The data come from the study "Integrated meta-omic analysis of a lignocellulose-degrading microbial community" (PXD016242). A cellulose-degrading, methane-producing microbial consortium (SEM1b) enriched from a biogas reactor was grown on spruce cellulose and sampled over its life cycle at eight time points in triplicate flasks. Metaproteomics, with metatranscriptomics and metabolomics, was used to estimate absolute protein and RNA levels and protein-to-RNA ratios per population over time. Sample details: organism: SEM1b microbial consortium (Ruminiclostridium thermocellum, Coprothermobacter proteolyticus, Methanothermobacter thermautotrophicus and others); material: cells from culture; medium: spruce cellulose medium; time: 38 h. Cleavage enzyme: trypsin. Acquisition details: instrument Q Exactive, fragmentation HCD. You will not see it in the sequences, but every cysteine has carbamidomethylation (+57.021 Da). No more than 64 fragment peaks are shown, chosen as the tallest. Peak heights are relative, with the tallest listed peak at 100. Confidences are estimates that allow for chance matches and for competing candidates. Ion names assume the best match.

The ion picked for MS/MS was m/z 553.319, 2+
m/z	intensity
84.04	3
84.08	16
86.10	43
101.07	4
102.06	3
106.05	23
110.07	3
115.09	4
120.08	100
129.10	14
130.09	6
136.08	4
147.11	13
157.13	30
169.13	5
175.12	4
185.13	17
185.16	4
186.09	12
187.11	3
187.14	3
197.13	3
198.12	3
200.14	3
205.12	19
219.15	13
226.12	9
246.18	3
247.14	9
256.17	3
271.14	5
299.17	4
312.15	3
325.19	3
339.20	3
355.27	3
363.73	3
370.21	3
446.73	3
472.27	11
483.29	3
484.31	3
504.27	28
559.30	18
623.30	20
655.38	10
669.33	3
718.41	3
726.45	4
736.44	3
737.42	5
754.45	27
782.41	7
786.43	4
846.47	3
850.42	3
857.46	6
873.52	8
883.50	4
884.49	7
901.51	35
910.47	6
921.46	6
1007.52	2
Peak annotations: 84.04 immonium E-H2O, 84.08 immonium K-NH3, 86.10 immonium L/I, 102.06 immonium E, 106.05 y1, 120.08 immonium F, 187.11 y2-H2O, 205.12 y2, 219.15 VF-CO internal, 247.14 VF internal, 271.14 NGV internal, 355.27 b3, 484.31 b4, 655.38 b6, 726.45 a7, 736.44 b7-H2O, 737.42 b7-NH3, 754.45 b7, 873.52 a8, 883.50 b8-H2O, 884.49 b8-NH3, 901.51 b8
Best hit: KLLENGVFVS
Posterior probability: 99%
Mods: none | Formula: C51H84N12O15 | Theoretical neutral mass: 1104.6179 Da | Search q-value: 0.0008 | From protein: 8-amino-7-ketopelargonate synthase (SAMN05660923_01919, A0A1H2ZYZ6) | Position in protein: 342-351 | Taxon: Tepidimicrobium xylanilyticum | Observed mass: 1104.623 Da | Termini: one end was not made by the enzyme | Residues whose order the peaks leave open: K1-L3, N5-G6